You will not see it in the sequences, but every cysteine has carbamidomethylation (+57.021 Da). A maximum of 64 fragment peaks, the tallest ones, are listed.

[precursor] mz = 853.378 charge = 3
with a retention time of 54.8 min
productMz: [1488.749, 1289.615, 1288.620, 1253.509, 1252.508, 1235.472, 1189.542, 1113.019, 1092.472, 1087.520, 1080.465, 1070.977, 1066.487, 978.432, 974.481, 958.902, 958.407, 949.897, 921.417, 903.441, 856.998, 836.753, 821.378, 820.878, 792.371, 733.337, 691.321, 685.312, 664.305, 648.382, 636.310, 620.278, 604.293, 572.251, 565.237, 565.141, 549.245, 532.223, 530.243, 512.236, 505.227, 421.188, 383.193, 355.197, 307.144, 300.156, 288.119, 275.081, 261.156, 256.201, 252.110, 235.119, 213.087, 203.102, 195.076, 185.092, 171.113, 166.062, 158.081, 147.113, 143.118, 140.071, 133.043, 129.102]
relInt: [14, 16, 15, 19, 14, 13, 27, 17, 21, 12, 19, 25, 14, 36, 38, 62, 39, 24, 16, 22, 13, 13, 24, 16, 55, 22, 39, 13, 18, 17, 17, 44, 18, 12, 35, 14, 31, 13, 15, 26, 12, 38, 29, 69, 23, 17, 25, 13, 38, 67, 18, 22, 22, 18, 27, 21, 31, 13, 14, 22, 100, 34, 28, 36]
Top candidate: ETGIEIPHSQDVCNGETAAQNCK (0.99)
Mods: only the fixed ones
Formula: C102H164N32O41S2
Calculated mass: 2557.1173 Da
Cleavages seen: 14 of 22
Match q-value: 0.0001
Order not shown by the fragments: E1-G3, I4-E5, P7-V12
Peak annotations:
mz,ion
958.902,y17 2+ M+1
792.371,y7
620.278,y5
958.407,y17 2+
691.321,y6
421.188,y3
129.102,y1-H2O
978.432,y9
565.237,internal-PHSQD
549.245,y4
383.193,b4-H2O
133.043,imm C(cam)
1189.542,b11-H2O
512.236,b5-H2O
288.119,b3
949.897,y17-NH3 2+
307.144,y2
147.113,y1
213.087,b2-H2O
1092.472,y10
1253.509,y11 M+1
203.102,a2
664.305,internal-PHSQDV
300.156,internal-GIE
1289.615,b12-NH3
921.417,y8
1288.620,b12-H2O
530.243,b5
1252.508,y11
532.223,y4-NH3
1235.472,y11-NH3

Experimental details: Proteins were proteolysed with trypsin. MS instrument: Orbitrap Exploris 480 | fragmentation: HCD.